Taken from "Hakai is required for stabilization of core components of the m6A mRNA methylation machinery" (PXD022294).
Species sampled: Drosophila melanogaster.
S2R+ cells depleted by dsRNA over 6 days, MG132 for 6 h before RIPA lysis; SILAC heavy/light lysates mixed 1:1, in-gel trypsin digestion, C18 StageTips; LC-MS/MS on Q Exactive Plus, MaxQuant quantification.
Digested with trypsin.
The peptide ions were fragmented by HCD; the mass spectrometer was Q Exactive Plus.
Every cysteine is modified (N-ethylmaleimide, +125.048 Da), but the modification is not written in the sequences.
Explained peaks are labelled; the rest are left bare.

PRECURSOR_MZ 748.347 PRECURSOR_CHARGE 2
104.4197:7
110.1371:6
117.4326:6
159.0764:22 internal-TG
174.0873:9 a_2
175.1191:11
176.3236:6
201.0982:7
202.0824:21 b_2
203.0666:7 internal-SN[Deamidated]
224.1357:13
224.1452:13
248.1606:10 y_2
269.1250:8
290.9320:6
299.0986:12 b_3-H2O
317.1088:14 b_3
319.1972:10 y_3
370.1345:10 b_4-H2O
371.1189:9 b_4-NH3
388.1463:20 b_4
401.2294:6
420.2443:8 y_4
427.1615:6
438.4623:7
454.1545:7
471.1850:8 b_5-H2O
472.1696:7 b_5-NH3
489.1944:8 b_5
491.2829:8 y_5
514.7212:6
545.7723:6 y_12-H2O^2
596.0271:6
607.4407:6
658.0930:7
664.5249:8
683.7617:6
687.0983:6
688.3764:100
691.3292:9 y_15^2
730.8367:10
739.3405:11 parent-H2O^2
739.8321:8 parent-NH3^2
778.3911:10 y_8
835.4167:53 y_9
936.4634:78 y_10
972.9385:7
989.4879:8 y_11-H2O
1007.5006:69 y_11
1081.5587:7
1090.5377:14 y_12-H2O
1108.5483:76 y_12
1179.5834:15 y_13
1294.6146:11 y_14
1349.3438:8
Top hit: NSN[Deamidated]ATATGDATATATK - 95%
Elemental formula: C58H98N18O28
Bonds covered: 12 of 15
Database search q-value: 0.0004
From protein: Protein clueless (clu, A1ZAB5)
Position in protein: 9-24
Taxon: Drosophila melanogaster
Precursor neutral mass: 1494.679 Da